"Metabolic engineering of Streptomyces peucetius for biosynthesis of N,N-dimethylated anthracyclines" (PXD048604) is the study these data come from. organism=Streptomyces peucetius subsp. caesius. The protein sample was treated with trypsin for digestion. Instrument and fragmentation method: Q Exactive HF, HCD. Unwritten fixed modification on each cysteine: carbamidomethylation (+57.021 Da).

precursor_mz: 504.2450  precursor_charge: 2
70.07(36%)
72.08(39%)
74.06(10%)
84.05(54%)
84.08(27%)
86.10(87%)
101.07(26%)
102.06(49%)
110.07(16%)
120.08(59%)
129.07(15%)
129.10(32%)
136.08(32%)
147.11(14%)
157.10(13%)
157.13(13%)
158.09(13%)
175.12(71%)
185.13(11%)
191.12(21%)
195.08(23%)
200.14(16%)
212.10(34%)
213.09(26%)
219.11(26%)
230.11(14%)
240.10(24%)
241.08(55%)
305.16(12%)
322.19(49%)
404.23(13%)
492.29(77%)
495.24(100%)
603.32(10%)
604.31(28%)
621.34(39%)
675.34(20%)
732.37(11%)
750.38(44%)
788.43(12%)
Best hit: QEEEGLFR [confident, 99%]
Theoretical neutral mass: 1006.4720 Da
Cleavages seen: 5 of 7
Source protein: GTPase Obg (obgE, A0ABY6I544)
Organism: Streptomyces peucetius
Residues whose order the peaks leave open: Q1-E2, G5-L6
Peak identities:
mz,ion
495.24,precursor-H2O²⁺
86.10,Imm-L/I
492.29,y4
175.12,y1
120.08,Imm-F
241.08,b2-NH3
84.05,Imm-E-H2O
322.19,y2
102.06,Imm-E
750.38,y6
621.34,y5
604.31,y5-NH3
101.07,a1
240.10,b2-H2O
230.11,a2
158.09,y1-NH3
305.16,y2-NH3
732.37,y6-H2O
603.32,y5-H2O